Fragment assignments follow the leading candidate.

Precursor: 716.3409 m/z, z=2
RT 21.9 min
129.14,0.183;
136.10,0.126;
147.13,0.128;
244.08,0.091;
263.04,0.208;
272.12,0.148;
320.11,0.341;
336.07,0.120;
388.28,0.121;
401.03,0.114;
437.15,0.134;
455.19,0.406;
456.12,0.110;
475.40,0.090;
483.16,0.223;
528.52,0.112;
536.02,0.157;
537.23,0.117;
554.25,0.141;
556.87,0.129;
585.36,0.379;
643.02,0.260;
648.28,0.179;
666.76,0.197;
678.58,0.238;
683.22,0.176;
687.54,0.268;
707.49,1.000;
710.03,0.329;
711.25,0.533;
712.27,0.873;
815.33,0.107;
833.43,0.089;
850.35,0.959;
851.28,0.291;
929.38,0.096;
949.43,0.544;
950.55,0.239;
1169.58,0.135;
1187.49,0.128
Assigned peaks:
y(1)	147.13
y(6)	648.28
y(8)	850.35
y(9)	949.43
y(9) 2+	475.40
y(10) 2+	556.87
y(11)	1169.58
y(11) 2+	585.36
y(12) 2+	643.02
b(2)	263.04
b(3)	320.11
b(4)	483.16
y(1)-H2O	129.14
y(8)-NH3	833.43
a(4)	455.19
a(5)	554.25
parent-H2O 2+	707.49
Imm-Y	136.10
y(8) isotope	851.28
y(9) isotope	950.55
Potential peptides: {"FDGYVSDSATNKK": 0.99}
Modifications: none
Chemical formula: C62H94N16O23
Calculated monoisotopic mass: 1430.6678 Da
Error: -0.4 ppm
Matched intensity: 59%
Backbone bonds with an ion: 7 of 12
Precursor neutral mass: 1430.667 Da
Order not shown by the fragments: S6-D7, S8-K12

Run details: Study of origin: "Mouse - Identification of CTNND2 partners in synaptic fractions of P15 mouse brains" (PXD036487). Species: Mus musculus. Experimental condition: strain: Swiss; material: brain synaptic membrane fraction; time: postnatal day 15. Proteolysis was carried out with trypsin. Tandem mass spectra were obtained on Orbitrap Fusion by means of HCD fragmentation. Low-resolution MS/MS; allow 0.5 m/z on fragment masses.